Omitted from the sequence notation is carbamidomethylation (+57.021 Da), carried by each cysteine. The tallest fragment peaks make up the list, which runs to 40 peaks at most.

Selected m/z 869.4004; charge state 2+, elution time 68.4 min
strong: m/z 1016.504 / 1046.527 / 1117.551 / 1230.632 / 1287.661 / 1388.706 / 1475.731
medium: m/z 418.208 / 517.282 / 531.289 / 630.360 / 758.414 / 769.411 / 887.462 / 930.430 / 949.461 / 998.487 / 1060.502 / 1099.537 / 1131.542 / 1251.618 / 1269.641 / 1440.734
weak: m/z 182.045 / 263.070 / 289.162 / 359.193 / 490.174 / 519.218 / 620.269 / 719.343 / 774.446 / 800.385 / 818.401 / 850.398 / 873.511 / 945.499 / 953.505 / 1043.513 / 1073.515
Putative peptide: DM(+15.99)STGLTEEQVLENR, 99%
Modifications: oxidation on M2; Elemental formula: C69H116N20O30S; Calculated monoisotopic mass: 1736.7887 Da; Mass error: -1.4 ppm; Source protein: P-type sodium-transporting ATPase4 (ATP4, B9QMJ0); Neutral mass: 1736.786 Da
Annotation:
ion	m/z
y2	289.162
y3	418.208
y4	531.289
y5	630.360
y6	758.414
y7	887.462
y8	1016.504
y9	1117.551
y10	1230.632
y11	1287.661
y12	1388.706
y13	1475.731
b2	263.070
y8-H2O	998.487
y9-H2O	1099.537
y11-H2O	1269.641
STGL internal	359.193

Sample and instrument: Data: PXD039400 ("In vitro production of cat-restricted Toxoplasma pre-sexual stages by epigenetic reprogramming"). Organisms in this study: Homo sapiens and Toxoplasma gondii RH. Proteolysis: trypsin. Mass spectrometer: Q Exactive HF.